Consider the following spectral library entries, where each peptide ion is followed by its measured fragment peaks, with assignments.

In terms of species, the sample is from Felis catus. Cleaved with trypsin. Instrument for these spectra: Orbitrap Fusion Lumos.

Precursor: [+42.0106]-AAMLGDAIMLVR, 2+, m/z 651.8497
104.052 48 Imm-M
120.080 5
136.075 5
175.118 20 y1
185.091 26 b2
217.136 10 int ML-CO
230.169 3
240.133 7
244.092 3 int GDA
245.131 5 int ML
257.160 4 y2-NH3
272.171 3
274.186 6 y2
286.139 3 int LGD
288.137 10 a3
316.132 34 b3
329.180 2
357.176 5 int LGDA
370.244 3 y3-NH3
376.274 4
378.565 2
387.239 3
387.271 6 y3
429.216 5 b4
488.217 6
501.282 3 y4-NH3
518.310 11 y4
543.368 7
573.305 2
631.394 13 y5
642.435 7
643.355 4
672.298 3 b7
702.431 37 y6
815.460 3
817.456 17 y7
874.478 100 y8
987.562 46 y9
1038.645 2
1118.600 5 y10
Reliability: almost certain